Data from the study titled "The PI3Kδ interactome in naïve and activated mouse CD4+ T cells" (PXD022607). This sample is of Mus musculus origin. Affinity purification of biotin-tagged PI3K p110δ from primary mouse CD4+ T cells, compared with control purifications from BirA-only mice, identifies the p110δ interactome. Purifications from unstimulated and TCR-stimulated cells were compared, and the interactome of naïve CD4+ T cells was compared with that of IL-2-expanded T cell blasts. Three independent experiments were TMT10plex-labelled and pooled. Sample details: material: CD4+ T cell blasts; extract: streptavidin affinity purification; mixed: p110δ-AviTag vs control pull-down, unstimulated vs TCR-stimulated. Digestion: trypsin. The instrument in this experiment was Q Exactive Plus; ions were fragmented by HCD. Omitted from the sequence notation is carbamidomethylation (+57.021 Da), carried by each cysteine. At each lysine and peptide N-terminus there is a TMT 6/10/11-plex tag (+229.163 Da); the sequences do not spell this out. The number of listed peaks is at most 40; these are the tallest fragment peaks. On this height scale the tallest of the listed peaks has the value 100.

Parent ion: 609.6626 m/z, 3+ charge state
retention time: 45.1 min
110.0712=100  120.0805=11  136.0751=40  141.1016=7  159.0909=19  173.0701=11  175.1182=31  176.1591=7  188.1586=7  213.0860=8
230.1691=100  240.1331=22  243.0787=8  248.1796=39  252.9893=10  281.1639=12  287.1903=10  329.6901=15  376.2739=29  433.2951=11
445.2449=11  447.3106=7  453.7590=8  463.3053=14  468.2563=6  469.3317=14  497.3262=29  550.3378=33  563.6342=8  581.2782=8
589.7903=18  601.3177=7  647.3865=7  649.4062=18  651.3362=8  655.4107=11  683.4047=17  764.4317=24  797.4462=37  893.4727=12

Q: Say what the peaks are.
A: 376.2739 y1, 463.3053 y2, 550.3378 y3, 649.4062 y4, 764.4317 y5, 893.4727 y6, 287.1903 b1, 497.3262 b3, 683.4047 b4, 797.4462 b5, 589.7903 b8++, 581.2782 b8-NH3++, 469.3317 a3, 655.4107 a4, 110.0712 immonium H, 159.0909 immonium W, 230.1691 tag ion

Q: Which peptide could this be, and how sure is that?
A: GPLWNHEDVSSK (near certain)

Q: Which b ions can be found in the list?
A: b1, b3, b4, b5 and b8.